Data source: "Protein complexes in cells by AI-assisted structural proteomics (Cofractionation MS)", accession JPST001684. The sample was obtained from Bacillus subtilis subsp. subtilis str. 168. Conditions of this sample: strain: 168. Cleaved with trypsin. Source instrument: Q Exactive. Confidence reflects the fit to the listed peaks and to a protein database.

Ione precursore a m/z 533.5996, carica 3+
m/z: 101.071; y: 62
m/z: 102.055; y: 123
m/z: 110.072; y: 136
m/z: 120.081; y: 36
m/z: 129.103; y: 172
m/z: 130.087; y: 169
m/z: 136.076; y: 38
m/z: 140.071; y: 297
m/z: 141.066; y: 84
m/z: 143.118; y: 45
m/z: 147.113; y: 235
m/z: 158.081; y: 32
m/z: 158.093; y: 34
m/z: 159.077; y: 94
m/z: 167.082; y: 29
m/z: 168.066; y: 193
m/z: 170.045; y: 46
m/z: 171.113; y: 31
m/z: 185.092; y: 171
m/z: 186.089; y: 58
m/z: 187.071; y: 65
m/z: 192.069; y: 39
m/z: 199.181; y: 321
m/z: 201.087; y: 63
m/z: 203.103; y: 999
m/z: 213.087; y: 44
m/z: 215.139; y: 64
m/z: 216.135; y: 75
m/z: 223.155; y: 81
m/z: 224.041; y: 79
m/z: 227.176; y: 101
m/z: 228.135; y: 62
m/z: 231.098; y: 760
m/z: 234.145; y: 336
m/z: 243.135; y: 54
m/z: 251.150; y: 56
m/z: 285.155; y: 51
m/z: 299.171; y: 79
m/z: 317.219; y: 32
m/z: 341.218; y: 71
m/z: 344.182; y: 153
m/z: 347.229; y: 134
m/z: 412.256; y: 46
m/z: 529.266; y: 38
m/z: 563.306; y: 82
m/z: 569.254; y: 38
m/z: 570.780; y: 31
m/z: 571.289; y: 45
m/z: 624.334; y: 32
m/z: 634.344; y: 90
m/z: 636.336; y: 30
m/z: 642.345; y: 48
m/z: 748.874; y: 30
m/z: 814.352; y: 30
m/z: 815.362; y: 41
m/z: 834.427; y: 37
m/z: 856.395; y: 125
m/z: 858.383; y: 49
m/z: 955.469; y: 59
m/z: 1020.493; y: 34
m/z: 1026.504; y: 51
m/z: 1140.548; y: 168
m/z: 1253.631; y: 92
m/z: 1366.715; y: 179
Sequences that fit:
* TELINAVAEASELSK and an aluminium ion in place of three protons (+23.958 Da), position not fixed by the fragments (0.90)
Protein: DNA-binding protein HU 1 (hbs, P08821)
Measured neutral mass: 1597.777 Da
Fragment annotation:
ion	m/z
imm(E)	102.055
y1-H2O+	129.103
y1-NH3+	130.087
internal-AS-H2O	141.066
internal-AV-CO	143.118
y1+	147.113
internal-NA-CO	158.093
internal-AS	159.077
internal-AV	171.113
internal-NA	186.089
internal-LI-CO	199.181
a2+	203.103
b2-H2O+	213.087
internal-EL-CO	215.139
y2-H2O+	216.135
internal-LI	227.176
internal-IN	228.135
b2+	231.098
y2+	234.145
internal-EL	243.135
internal-NAV	285.155
internal-INA	299.171
internal-LIN	341.218
b3+	344.182
y3+	347.229
internal-LINA	412.256
y5+	563.306
b6-H2O+	624.334
y6+	634.344
b6+	642.345
y8+	858.383